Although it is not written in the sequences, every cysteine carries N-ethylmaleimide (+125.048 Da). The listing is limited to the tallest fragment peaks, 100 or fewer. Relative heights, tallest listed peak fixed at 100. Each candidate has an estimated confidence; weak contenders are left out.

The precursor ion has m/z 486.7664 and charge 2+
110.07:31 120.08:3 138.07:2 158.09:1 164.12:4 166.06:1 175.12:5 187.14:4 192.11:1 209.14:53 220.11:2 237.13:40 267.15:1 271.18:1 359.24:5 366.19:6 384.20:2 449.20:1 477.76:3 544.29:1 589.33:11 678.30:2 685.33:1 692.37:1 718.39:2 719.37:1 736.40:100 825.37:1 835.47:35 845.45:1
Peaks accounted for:
m/z 110.07: immonium H
m/z 120.08: immonium F
m/z 158.09: y1-NH3
m/z 175.12: y1
m/z 209.14: a2
m/z 237.13: b2
m/z 271.18: y2-NH3
m/z 359.24: y3
m/z 366.19: b3-H2O
m/z 384.20: b3
m/z 449.20: FTEA internal
m/z 477.76: precursor-H2O 2+
m/z 589.33: y5
m/z 685.33: b6
m/z 718.39: y6-H2O
m/z 719.37: y6-NH3
m/z 736.40: y6
m/z 835.47: y7
Potential peptides:
  HVFTEALR - 0.99
Backbone bonds with an ion: 6 of 7 | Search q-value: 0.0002 | Neutral mass: 971.518 Da | Stretches of unproven order: T4-E5

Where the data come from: Species in the dataset: Yarrowia lipolytica and Rhodotorula toruloides. Conditions of this sample: strain: IFO0880; material: cells; method: label-free data-dependent acquisition, Orbitrap Fusion Lumos. Proteins were cut into peptides with trypsin. Fragmentation mode: HCD.